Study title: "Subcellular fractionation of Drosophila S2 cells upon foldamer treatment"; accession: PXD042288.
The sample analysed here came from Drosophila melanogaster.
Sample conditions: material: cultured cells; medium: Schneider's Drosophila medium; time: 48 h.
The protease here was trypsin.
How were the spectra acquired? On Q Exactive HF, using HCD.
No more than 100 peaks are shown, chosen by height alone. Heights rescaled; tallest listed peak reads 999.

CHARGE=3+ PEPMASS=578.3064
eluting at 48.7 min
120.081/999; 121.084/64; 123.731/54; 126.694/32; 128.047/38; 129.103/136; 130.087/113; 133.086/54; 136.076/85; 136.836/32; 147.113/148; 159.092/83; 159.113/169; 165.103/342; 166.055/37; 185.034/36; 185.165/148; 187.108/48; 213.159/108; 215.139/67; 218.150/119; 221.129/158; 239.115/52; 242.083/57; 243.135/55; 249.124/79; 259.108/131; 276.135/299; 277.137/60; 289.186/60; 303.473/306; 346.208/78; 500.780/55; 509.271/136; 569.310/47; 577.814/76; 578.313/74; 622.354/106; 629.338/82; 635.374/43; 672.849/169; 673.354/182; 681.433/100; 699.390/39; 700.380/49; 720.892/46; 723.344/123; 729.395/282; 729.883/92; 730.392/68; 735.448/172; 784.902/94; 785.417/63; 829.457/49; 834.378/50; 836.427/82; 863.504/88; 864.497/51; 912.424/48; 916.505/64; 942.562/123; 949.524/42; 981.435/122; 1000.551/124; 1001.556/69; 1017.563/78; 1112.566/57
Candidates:
#1 FQLSGAEHQLLYGAAK (prob. 99%)
PTMs: none; Precursor error: +1.7 ppm; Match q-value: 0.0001; Source protein: Conserved oligomeric Golgi complex subunit 6 (Cog6, Q9V564); Species: Drosophila melanogaster; Measured neutral mass: 1731.897 Da; Stretches of unproven order: F1-Q2, G5-E7
Peak annotations: 120.081 = imm F; 121.084 = imm F isotope; 129.103 = y1-H2O; 130.087 = y1-NH3; 136.076 = imm Y; 147.113 = y1; 218.150 = y2; 259.108 = b2-NH3; 276.135 = b2; 277.137 = b2 isotope; 289.186 = y3; 346.208 = y4; 500.780 = y9++; 509.271 = y5; 622.354 = y6; 629.338 = y12++; 672.849 = y13++; 673.354 = y13++ isotope; 720.892 = y14-NH3++; 729.395 = y14++; 735.448 = y7; 784.902 = b15-H2O++; 863.504 = y8; 981.435 = b9-NH3; 1000.551 = y9; 1001.556 = y9 isotope; 1112.566 = y10-NH3